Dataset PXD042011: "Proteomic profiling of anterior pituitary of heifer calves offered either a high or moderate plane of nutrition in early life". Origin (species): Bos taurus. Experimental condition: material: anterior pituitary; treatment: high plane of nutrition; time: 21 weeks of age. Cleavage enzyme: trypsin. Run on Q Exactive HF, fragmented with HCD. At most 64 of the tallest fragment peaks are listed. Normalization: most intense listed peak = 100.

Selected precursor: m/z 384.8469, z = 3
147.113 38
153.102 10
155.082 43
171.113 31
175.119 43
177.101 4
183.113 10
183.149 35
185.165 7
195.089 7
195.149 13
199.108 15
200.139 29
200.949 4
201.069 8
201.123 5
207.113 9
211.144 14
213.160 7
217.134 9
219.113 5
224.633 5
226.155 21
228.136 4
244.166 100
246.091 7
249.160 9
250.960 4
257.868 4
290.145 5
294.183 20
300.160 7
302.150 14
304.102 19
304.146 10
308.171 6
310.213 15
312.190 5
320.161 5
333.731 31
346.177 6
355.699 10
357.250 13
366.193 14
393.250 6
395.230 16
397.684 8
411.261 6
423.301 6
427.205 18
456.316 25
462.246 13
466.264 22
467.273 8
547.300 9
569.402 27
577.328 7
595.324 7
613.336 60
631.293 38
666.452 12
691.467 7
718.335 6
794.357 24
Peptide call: MNLYGFHDR
Confidence: 90%
Modifications: none
Matched intensity: 14%
Neutral mass: 1151.519 Da
Peak identities: y1 (175.119), b2 (246.091), y2 (290.145), y6^2 (397.684), y3 (427.205), y5 (631.293), y6 (794.357)
Probably mixed in: GPFATFK/2 at m/z 384.21, with y1 (147.113), b2 (155.082), y2 (294.183), b3 (302.150), y3 (395.230), y4 (466.264), y5 (613.336)